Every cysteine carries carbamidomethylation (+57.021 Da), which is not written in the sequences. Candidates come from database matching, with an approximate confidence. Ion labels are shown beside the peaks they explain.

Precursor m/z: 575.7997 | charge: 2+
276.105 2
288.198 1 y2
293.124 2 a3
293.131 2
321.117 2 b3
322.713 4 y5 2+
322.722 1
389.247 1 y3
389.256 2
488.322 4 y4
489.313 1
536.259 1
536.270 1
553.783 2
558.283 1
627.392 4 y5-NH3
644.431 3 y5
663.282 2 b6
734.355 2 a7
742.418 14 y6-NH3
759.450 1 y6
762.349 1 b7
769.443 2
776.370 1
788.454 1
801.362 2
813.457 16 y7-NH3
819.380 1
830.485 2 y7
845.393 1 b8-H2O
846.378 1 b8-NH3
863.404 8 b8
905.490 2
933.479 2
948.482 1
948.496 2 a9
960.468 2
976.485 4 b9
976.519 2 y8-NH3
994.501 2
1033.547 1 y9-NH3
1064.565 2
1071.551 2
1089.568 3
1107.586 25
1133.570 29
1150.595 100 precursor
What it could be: {"[+43.0058]-GGYADRVTLR": "85%"}
Modifications: carbamylation on the N-terminus | Theoretical neutral mass: 1149.5891 Da | Precursor error: -3.7 ppm | Explained intensity: 66% | Source protein: Beta-galactosidase (lacZ, P00722) | Location: 284-293 | Taxon: Escherichia coli | Measured neutral mass: 1149.585 Da | Stretches of unproven order: G1-Y3

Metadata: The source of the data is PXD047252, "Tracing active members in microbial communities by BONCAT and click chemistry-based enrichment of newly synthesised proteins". Organisms in this study: Saccharomyces cerevisiae and Escherichia coli str. K-12 substr. W3110. Ball-mill lysis, acetone or methanol/chloroform protein extraction, click-chemistry biotin tagging, enrichment on amino acid-blocked streptavidin beads with DTT elution, FASP tryptic digestion; nanoLC timsTOF Pro in PASEF mode. The sample: extract: newly synthesised protein eluate (amino acid-blocked streptavidin beads). The proteins underwent trypsin digestion. MS used: Bruker Daltonics timsTOF series.